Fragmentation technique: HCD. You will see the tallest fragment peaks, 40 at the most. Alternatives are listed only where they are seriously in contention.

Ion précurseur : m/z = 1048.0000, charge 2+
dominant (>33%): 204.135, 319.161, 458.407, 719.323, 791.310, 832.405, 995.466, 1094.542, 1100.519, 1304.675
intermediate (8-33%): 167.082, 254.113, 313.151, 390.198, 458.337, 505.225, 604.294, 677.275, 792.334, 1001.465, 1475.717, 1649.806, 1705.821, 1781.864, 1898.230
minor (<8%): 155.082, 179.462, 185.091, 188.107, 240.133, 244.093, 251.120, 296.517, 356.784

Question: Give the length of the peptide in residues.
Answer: 21 amino acid residues.

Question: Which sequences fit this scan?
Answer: PSSSSSSGNPLVYLDVDAN[Deamidated]GK (prob. 99%)

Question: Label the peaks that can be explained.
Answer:
995.466,y9
1304.675,y12
791.310,b9
204.135,y2
719.323,y7
1100.519,b12
319.161,y3
1094.542,y10
832.405,y8
505.225,y5
604.294,y6
1001.465,b11
390.198,y4
1649.806,y16
1475.717,y14
1705.821,b17
677.275,b8
254.113,b3-H2O
167.082,b2-H2O
185.091,b2
244.093,internal AN[Deamidated]G

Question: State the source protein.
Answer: Peptidyl-prolyl cis-trans isomerase F, mitochondrial (PPIF, P30405), residues 37 to 57.

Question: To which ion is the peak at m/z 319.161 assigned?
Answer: That peak, m/z 319.161, is y3: the last 3 residues (NGK), charge 1+.

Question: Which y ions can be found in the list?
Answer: y2, y3, y4, y5, y6, y7, y8, y9, y10, y12, y14 and y16.

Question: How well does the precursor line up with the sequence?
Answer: Calculated m/z: 1047.9949; error: +4.8 ppm.